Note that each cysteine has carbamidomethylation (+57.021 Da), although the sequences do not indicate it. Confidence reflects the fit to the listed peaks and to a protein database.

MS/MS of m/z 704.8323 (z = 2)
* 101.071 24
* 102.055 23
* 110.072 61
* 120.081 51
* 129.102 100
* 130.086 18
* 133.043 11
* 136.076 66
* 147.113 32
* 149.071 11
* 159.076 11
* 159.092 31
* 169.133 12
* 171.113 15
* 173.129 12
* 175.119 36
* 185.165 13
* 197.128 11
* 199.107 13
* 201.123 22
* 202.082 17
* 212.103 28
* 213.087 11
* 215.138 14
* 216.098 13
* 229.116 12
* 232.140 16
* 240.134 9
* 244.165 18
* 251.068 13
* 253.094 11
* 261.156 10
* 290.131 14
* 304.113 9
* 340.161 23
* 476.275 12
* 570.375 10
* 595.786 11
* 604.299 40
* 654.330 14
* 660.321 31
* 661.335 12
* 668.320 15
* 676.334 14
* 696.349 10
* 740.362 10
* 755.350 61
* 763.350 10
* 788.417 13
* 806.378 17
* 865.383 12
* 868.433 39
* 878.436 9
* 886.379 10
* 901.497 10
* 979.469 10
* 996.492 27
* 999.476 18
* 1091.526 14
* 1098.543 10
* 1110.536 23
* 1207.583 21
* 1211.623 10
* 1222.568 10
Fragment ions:
- 175.119: y1
- 232.140: y2
- 668.320: y5
- 755.350: y6
- 868.433: y7
- 996.492: y8
- 1110.536: y9
- 1207.583: y10
- 604.299: y10++
- 202.082: b2
- 979.469: y8-NH3
- 595.786: y10-NH3++
- 340.161: internal PNQ
- 101.071: Imm-Q
- 133.043: Imm-C(cam)
- 136.076: Imm-Y
Top candidate: SNPNQLSCYLGR, probability 99%
Theoretical neutral mass: 1407.6565 Da | Precursor mass error: -4.6 ppm | Matched intensity: 34% | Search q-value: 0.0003 | Order not shown by the fragments: S1-N2, C8-L10

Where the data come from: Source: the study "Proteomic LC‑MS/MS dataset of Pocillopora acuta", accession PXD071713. Organism: Pocillopora acuta. Sample conditions: material: whole larvae (pool of 10); time: stage 4 settler. Enzymatic digestion was performed using trypsin. MS2 spectra: HCD, acquired on Q Exactive HF.